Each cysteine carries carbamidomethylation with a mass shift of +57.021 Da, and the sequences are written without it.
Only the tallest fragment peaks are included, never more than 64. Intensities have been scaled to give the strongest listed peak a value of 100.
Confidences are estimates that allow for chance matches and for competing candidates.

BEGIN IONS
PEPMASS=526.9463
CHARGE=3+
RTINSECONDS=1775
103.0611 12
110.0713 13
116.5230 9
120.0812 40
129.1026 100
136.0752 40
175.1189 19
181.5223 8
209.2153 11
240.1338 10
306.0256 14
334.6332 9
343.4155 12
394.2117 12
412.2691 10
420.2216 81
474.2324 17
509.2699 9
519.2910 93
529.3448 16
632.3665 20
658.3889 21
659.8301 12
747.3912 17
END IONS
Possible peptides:
- KQKEGNFDIVSGTR: 0.90
Chemical formula: C67H111N21O23 | Theoretical neutral mass: 1577.8162 Da | Error: +0.6 ppm | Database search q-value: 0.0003 | Taxon: Homo sapiens | Precursor neutral mass: 1577.817 Da | Order not shown by the fragments: K1-F7, S11-T13
Annotation: 519.29 -> y5, 420.22 -> y4, 120.08 -> b2-18^2, 632.37 -> y6, 175.12 -> y1, 474.23 -> b8^2, 747.39 -> y7, 240.13 -> b2-17

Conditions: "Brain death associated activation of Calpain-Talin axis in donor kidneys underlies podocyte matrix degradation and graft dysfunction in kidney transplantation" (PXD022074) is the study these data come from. Organism of origin: Homo sapiens. The digestion used trypsin. Instrument used: Q Exactive HF.